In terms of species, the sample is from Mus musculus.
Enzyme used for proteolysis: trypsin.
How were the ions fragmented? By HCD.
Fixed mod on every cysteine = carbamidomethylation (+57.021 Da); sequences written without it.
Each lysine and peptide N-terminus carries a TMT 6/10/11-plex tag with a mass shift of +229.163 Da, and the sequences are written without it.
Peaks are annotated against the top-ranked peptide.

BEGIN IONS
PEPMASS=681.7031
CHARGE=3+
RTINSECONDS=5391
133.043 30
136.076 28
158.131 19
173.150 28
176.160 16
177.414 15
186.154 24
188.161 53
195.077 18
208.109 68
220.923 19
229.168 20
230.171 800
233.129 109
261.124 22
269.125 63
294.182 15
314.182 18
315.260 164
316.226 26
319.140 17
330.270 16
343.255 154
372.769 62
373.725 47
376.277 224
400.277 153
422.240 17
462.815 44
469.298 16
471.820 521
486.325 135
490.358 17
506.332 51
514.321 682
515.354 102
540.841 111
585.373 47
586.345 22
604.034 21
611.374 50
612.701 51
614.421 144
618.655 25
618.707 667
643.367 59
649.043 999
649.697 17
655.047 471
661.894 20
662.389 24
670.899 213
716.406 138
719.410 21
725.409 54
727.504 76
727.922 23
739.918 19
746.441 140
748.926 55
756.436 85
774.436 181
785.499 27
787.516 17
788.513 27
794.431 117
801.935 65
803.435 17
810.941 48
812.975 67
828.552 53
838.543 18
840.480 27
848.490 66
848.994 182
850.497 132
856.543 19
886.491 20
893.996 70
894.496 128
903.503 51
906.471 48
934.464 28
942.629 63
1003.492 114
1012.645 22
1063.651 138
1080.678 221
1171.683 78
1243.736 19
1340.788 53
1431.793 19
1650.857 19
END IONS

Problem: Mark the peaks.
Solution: y1 +K at 376.28, y3++ +VR at 316.23, y4++ +L at 372.77, y6 +PT at 942.63, y6++ at 471.82, b1 +L at 343.26, b2 +G at 400.28, b3 +N at 514.32, b4 +P at 611.37, b5 +Y at 774.44, b6 +C at 934.46, y2-NH3 at 515.35, y3-NH3 at 614.42, y4-NH3 at 727.50, y5-NH3 at 828.55, y6-H2O++ at 462.82, y7-H3PO4++ at 506.33, y8-H3PO4 at 1171.68, y8-H3PO4++ at 586.35, y10-H3PO4 at 1431.79, y10-H3PO4++ at 716.41, y12-H3PO4++ at 801.94, b7-H3PO4 at 1003.49, a1 at 315.26, a3 at 486.33, a5 at 746.44, a6 at 906.47, parent-H3PO4+++ at 649.04, int(PY-CO) at 233.13, int(PY) at 261.12, int(GNP) at 269.13, immonium C(cam) at 133.04, immonium Y at 136.08, whole tag at 230.17

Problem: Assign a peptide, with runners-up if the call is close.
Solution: LGNPYCS[Phospho]PTLVRK
Assignment confidence: secure

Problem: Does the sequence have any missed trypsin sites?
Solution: Missed cleavage count: 1; located after R12.

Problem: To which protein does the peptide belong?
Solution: SH2 domain-containing protein 5 (Sh2d5, Q8JZW5), residues 231 to 243.

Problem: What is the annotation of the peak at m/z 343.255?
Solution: m/z 343.255 corresponds to b1, i.e. the first residue (L), charge 1+.

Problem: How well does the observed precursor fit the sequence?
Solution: Theoretical m/z 681.7003; mass error +4.2 ppm.